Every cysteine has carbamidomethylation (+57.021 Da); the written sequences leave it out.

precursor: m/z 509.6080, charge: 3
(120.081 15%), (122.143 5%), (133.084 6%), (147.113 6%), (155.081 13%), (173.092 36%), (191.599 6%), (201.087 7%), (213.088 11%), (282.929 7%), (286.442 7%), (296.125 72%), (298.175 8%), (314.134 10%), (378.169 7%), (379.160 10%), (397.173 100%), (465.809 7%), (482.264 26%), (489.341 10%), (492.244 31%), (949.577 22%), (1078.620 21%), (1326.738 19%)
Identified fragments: y1 147.113, y4 489.341, y8 949.577, y9 1078.620, y11 1326.738, b2 201.087, a2 173.092, internal EFT 378.169, immonium F 120.081
Candidate peptides:
- AEFTEFAELLTKK: 90%
Mods: none | Theoretical neutral mass: 1525.8028 Da | Matched intensity: 31% | Bond coverage: 5 of 12 | From protein: Eukaryotic translation initiation factor 3 subunit J (LOC113505388, A0A7E5WTG1) | Observed mass: 1525.802 Da | Order not shown by the fragments: A1-E2, F3-T4, F6-L9, L10-K12

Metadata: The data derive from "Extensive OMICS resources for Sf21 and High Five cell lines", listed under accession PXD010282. Species in the dataset: Spodoptera frugiperda and Trichoplusia ni. The sample: strain: High Five; material: cells; extract: tryptic peptides, high pH reversed-phase prefractionated; method: MaxQuant Andromeda peak list, HCD FTMS. The digest was prepared with trypsin. Processing: isotope clusters collapsed and converted to charge 1; other peaks left as measured.